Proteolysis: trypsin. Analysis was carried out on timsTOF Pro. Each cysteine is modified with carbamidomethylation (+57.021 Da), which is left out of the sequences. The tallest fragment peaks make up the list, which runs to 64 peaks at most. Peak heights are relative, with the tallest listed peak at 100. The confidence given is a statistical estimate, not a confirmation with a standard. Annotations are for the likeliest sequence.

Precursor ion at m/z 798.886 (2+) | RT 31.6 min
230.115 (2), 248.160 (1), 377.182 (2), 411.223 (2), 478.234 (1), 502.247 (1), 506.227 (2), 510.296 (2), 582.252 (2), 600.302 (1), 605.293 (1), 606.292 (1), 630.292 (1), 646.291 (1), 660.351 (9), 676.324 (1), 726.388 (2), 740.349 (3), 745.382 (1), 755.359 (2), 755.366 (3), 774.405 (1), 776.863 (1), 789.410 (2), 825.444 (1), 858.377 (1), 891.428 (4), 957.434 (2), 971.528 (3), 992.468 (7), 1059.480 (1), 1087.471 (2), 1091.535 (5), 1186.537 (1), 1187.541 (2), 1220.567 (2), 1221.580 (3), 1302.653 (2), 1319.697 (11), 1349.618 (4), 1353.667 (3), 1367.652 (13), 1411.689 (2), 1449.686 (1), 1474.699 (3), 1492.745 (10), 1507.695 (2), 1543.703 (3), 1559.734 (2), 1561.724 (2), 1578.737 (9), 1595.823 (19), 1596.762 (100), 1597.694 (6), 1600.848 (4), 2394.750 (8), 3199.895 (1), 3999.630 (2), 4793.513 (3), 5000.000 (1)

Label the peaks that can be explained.
248.16: y2 +TK; 411.22: y3 +Y; 510.30: y4 +V; 891.43: y7 +HDE; 992.47: y8 +T; 1091.54: y9 +V; 1220.57: y10 +E; 1367.65: y11 +F; 230.12: b2 +TQ; 377.18: b3 +F; 506.23: b4 +E; 605.29: b5 +V; 1087.47: b9; 1186.54: b10 +V; 1349.62: b11 +Y; 1059.48: a9; 1596.76: parent

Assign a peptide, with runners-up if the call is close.
  TQFEVTHDEVYTK (confidence 99%)

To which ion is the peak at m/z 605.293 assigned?
The identity of the m/z 605.293 peak is b5: the first 5 residues (TQFEV), charge 1+.

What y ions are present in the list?
y2, y3, y4, y7, y8, y9, y10 and y11.

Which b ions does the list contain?
b2, b3, b4, b5, b9, b10 and b11.

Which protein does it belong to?
Large ribosomal subunit protein mL38 (EDS130_LOCUS26841, A0A814YHN6, Adineta ricciae), residues 171 to 183; it is shared, with other genes numbering 6.